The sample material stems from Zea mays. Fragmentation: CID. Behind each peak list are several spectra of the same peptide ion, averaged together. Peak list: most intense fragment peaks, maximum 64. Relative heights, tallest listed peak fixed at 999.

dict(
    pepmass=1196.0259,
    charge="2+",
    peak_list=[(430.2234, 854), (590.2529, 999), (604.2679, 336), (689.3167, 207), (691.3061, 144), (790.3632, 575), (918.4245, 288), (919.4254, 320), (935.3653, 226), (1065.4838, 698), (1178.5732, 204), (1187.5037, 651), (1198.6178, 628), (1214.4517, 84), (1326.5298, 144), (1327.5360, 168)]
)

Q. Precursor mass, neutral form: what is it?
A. 2390.037 Da, obtained as 2 × (m/z − 1.00728).

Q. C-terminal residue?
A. Lysine (K).

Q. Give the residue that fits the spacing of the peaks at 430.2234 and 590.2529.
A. Between the peaks lies a gap of 160.0295, matching cysteine (C) with carbamidomethylation, for which the residue mass is 160.0306.

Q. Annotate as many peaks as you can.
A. y(5) = 590.2529, y(4) = 430.2234, y(9) = 1065.4838, precursor-17^2 = 1187.5037, y(7) = 790.3632, b(5) = 604.2679, y(8) isotope = 919.4254, y(8) = 918.4245, b(8) = 935.3653, y(6) = 689.3167, y(10) = 1178.5732, b(11) isotope = 1327.5360, b(6) = 691.3061, b(11) = 1326.5298

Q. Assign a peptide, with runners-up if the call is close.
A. FNLNDSEDDYIFQTVC[+57.0215]PGEK (99%)

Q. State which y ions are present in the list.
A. y4, y5, y6, y7, y8, y9 and y10.

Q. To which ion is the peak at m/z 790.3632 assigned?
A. At m/z 790.3632 the ion is y(7), which denotes the last 7 residues (TVCPGEK), charge 1+.